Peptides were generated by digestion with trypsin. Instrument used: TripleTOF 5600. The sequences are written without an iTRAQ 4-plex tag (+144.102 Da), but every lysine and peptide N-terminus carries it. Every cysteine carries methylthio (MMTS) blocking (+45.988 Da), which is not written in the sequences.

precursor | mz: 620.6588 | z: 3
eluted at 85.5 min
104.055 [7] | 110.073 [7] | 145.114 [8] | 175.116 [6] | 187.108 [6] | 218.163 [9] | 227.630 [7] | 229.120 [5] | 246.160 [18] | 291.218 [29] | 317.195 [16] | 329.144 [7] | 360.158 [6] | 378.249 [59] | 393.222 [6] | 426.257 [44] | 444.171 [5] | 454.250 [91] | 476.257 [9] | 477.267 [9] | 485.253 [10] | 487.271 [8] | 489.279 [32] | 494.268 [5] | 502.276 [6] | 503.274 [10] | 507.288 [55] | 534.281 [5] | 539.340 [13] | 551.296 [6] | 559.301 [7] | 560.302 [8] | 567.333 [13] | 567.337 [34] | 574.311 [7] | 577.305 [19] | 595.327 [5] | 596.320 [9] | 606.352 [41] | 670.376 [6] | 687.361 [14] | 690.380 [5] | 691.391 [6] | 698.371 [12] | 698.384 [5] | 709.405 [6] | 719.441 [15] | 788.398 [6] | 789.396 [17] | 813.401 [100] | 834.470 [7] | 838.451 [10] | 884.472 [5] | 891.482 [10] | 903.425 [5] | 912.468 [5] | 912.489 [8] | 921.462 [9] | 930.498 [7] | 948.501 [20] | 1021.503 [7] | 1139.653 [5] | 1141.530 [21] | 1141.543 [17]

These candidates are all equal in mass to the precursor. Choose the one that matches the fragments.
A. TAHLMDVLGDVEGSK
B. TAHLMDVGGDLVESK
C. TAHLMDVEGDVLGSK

B, peptide TAHLMDVGGDLVESK. Totals of matched b and y ions: 11 for A, 18 for B and 11 for C.

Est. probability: 99%
Peak assignments:
104.06,immonium M
110.07,immonium H
218.16,a1+
227.63,b3++
229.12,int. DL
246.16,b1+
291.22,y1+
317.20,b2+
329.14,int. DVGG
360.16,int. LMD
378.25,y2+
426.26,a3+
454.25,b3+
485.25,b8++
489.28,y3-H2O+
507.29,y3+
539.34,a4+
567.34,b4+
606.35,y4+
698.38,b5+
719.44,y5+
813.40,b6+
834.47,y6+
884.47,a7+
891.48,y7+
912.47,b7+
930.50,y8-H2O+
948.50,y8+
1141.54,b10+